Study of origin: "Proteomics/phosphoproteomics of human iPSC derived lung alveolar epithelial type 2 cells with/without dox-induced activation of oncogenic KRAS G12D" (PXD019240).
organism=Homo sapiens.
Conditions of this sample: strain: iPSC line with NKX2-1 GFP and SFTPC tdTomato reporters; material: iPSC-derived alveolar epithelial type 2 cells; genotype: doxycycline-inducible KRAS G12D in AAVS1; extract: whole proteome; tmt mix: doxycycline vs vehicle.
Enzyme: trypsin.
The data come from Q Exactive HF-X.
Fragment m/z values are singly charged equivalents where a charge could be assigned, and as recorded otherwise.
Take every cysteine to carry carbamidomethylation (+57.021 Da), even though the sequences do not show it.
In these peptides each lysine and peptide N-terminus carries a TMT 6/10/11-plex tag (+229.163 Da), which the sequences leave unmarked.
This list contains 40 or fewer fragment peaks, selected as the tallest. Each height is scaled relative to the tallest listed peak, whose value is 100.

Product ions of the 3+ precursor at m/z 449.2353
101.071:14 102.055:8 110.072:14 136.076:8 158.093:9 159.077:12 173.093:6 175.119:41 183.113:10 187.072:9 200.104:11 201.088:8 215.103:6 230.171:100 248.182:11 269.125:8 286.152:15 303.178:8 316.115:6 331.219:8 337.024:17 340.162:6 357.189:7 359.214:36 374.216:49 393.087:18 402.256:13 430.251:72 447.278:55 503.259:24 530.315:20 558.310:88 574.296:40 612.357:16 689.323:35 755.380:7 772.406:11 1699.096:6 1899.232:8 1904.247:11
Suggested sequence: EAQVDAEAQR
Match probability: 99%
Modifications: only the fixed ones
Matched intensity: 78%
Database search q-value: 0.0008
From protein: 1-phosphatidylinositol 4,5-bisphosphate phosphodiesterase beta-3 (PLCB3, Q01970)
Location: 1047-1056
Taxon: Homo sapiens
Fragment matches:
101.071 imm(Q)
102.055 imm(E)
158.093 y1-17
159.077 internal-DA-28
173.093 internal-AE-28
175.119 y1
187.072 internal-DA
200.104 internal-AQ
201.088 internal-AE
215.103 internal-VD
230.171 intact tag
286.152 y2-17
303.178 y2
316.115 internal-DAE
331.219 a1
357.189 y3-17
359.214 b1
374.216 y3
402.256 a2
430.251 b2
503.259 y4
530.315 a3
558.310 b3
574.296 y5
689.323 y6
755.380 b5-17
772.406 b5